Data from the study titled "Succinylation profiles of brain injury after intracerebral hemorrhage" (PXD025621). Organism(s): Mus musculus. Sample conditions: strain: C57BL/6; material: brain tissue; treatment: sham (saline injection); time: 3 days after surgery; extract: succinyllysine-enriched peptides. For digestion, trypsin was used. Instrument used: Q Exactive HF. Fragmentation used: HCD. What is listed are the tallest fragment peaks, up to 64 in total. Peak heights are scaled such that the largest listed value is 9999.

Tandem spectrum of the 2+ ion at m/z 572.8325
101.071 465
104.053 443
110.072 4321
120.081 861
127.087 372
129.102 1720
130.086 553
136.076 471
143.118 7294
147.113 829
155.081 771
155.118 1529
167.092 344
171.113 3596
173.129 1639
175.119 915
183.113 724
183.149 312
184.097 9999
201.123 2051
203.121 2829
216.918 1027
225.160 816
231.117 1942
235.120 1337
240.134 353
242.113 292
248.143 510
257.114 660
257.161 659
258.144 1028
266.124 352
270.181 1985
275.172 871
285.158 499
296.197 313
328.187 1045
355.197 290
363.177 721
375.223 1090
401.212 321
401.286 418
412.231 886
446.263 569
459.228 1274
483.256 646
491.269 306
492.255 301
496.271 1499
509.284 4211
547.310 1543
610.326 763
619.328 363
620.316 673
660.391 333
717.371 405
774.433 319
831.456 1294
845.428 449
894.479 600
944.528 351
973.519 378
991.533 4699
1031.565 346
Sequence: LSIGNITAK[Succinyl]K, high, 99%
Modifications: succinylation on K9; Formula: C50H89N13O17; Intensity explained: 17%; Cleavages seen: 9 of 9; Protein: Adaptin ear-binding coat-associated protein 1 (Necap1, Q9CR95); Protein's organism: Mus musculus; Measured neutral mass: 1143.650 Da
Marked peaks:
101.071 465 = ?
104.053 443 = ?
110.072 4321 = ?
120.081 861 = ?
127.087 372 = ?
129.102 1720 = y(1)-H2O
130.086 553 = y(1)-NH3
136.076 471 = ?
143.118 7294 = ?
147.113 829 = y(1)
155.081 771 = ?
155.118 1529 = ?
167.092 344 = ?
171.113 3596 = ?
173.129 1639 = a(2)
175.119 915 = ?
183.113 724 = b(2)-H2O
183.149 312 = ?
184.097 9999 = ?
201.123 2051 = b(2)
203.121 2829 = ?
216.918 1027 = ?
225.160 816 = ?
231.117 1942 = ?
235.120 1337 = ?
240.134 353 = ?
242.113 292 = ?
248.143 510 = ?
257.114 660 = ?
257.161 659 = ?
258.144 1028 = ?
266.124 352 = ?
270.181 1985 = ?
275.172 871 = ?
285.158 499 = ?
296.197 313 = b(3)-H2O
328.187 1045 = ?
355.197 290 = ?
363.177 721 = ?
375.223 1090 = y(2)
401.212 321 = ?
401.286 418 = ?
412.231 886 = ?
446.263 569 = y(3)
459.228 1274 = ?
483.256 646 = ?
491.269 306 = b(9)-NH3 2+
492.255 301 = ?
496.271 1499 = ?
509.284 4211 = ?
547.310 1543 = y(4)
610.326 763 = ?
619.328 363 = ?
620.316 673 = ?
660.391 333 = y(5)
717.371 405 = ?
774.433 319 = y(6)
831.456 1294 = y(7)
845.428 449 = ?
894.479 600 = ?
944.528 351 = ?
973.519 378 = ?
991.533 4699 = ?
1031.565 346 = y(9)